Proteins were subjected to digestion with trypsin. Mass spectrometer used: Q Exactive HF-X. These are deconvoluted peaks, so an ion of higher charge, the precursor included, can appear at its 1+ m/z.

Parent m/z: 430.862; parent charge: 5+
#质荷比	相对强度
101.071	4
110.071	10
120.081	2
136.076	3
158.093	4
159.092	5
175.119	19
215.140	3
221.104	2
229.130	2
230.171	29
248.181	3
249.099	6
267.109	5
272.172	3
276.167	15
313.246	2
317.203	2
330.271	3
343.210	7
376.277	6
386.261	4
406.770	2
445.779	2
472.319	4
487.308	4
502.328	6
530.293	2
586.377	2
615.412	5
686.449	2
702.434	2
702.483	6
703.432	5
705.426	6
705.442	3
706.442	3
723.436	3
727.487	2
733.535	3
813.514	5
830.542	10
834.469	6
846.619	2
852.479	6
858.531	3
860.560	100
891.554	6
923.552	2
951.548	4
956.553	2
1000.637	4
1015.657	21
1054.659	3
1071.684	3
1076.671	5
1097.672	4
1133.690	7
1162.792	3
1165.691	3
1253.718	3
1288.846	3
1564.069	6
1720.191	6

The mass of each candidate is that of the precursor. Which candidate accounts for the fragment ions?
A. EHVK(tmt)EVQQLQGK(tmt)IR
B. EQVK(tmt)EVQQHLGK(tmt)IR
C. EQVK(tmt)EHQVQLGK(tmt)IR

Which one? A, EHVK(tmt)EVQQLQGK(tmt)IR. Looking at matched b and y ions, we get 9 for A, 2 for B and 3 for C.

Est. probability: 99%
Peak identities: 101.071 is immonium Q | 110.071 is immonium H | 158.093 is y1-NH3 | 175.119 is y1 | 230.171 is intact tag | 249.099 is b2-H2O | 267.109 is b2 | 472.319 is y6++ | 586.377 is int(VK(tmt)E) | 702.483 is y4 | 705.426 is b4-H2O | 723.436 is b4 | 813.514 is y5-NH3 | 830.542 is y5 | 834.469 is b5-H2O | 852.479 is b5 | 923.552 is a6 | 951.548 is b6 | 1054.659 is y7-NH3 | 1071.684 is y7